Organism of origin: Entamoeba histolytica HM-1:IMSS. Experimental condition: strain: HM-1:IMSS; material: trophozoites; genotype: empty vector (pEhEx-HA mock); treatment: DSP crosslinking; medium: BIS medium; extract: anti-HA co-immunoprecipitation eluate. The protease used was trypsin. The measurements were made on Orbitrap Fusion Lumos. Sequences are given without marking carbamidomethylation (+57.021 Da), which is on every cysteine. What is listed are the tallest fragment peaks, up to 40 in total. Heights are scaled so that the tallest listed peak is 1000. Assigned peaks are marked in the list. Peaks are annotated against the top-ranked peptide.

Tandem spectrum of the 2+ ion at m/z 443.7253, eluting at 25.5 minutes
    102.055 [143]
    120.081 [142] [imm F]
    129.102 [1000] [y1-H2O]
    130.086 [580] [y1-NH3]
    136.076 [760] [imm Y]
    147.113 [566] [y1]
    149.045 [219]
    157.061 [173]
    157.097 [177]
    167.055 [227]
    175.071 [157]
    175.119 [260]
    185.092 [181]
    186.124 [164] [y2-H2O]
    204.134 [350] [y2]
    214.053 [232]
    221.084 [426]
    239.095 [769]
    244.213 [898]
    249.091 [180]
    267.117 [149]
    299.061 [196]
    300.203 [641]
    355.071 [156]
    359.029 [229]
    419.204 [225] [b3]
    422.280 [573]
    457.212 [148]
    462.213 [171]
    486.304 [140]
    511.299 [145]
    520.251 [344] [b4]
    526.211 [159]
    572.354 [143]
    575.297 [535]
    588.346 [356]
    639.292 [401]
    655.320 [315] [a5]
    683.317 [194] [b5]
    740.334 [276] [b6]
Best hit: RFDTYGK
Certainty: 0.95
Modifications: none
Molecular formula: C40H59N11O12
Share of listed intensity explained: 38%
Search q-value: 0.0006
Residues the ladder does not order: R1-D3